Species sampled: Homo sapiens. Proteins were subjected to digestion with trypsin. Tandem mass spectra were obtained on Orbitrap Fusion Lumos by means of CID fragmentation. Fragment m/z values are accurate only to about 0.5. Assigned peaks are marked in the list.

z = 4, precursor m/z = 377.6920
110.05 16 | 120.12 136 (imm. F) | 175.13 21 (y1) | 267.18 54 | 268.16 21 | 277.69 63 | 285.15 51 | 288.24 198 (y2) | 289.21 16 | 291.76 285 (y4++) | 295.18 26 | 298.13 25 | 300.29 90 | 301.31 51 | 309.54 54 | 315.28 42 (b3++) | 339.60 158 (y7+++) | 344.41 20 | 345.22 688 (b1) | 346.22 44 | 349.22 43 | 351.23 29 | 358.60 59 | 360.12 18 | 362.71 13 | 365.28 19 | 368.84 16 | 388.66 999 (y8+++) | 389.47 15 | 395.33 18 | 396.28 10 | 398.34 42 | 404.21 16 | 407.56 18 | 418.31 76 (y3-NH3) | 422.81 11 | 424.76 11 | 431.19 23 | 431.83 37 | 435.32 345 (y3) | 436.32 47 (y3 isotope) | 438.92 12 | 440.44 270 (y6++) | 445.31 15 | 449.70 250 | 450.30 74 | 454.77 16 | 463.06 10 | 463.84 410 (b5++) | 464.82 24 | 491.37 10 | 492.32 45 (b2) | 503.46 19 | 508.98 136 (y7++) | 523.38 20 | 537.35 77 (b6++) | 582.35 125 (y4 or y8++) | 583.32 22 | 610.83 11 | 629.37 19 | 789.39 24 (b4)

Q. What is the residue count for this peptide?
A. The peptide has 9 residues.

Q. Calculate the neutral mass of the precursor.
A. First m/z − 1.00728, then × 4: 1506.739 Da.

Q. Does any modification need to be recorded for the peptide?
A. Modified: yes (a TMT 6/10/11-plex tag on the N-terminus and carbamidomethylation on C4).

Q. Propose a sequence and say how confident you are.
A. {"[TMT6plex]-DFHC[Carbamidomethyl]HFFLR": 0.99}

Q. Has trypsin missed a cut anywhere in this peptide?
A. None present.

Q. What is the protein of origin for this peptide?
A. Puratrophin-1 (PLEKHG4, Q58EX7), residues 787 to 795.

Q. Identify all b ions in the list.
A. b1, b2, b3, b4, b5 and b6.